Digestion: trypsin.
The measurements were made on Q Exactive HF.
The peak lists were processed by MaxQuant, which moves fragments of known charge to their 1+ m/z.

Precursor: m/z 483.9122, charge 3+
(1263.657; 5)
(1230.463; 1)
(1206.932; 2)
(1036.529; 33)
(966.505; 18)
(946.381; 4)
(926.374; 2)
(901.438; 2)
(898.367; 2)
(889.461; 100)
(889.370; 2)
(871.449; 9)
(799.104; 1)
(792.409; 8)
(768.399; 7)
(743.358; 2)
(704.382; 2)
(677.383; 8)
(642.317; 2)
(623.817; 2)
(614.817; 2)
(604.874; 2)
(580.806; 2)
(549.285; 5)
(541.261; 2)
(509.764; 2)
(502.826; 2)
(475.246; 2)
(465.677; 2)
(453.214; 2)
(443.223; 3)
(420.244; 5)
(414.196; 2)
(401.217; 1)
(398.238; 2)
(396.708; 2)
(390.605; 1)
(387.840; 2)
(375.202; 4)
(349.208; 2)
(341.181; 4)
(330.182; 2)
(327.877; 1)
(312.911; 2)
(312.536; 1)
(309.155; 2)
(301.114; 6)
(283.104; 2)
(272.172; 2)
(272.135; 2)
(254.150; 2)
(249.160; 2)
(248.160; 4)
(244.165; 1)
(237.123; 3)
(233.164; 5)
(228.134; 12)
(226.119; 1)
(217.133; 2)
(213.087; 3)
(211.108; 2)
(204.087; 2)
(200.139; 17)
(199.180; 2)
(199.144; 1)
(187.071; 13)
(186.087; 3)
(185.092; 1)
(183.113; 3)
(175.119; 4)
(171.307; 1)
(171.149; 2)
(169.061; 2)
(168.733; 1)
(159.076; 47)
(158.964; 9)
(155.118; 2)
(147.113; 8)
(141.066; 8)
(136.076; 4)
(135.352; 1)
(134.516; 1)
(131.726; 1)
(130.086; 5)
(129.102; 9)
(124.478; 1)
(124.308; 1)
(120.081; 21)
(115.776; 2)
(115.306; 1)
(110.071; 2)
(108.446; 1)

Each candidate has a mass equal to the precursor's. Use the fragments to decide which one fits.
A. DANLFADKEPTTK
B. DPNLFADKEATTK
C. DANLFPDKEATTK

Choice C, DANLFPDKEATTK. Matched ions (b and y): 9 for A, 10 for B and 15 for C.

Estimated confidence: confident
Fragment matches: 889.461 y8, 159.076 a2, 1036.529 y9, 120.081 immonium F, 200.139 internal NL-CO, 187.071 b2, 228.134 internal NL, 129.102 y1-H2O, 871.449 y8-H2O, 147.113 y1, 792.409 y7, 677.383 y6, 301.114 b3, 130.086 y1-NH3, 549.285 y5, 420.244 y4, 1263.657 y11, 248.160 y2, 375.202 internal NLF, 341.181 internal PDK, 213.087 internal PD, 186.087 internal AN, 169.061 b2-H2O, 541.261 internal PDKEA, 349.208 y3, 623.817 y11-NH3++, 396.708 y7++, 901.438 b8, 414.196 b4, 283.104 b3-H2O, 509.764 y9-H2O++, 185.092 internal PD-CO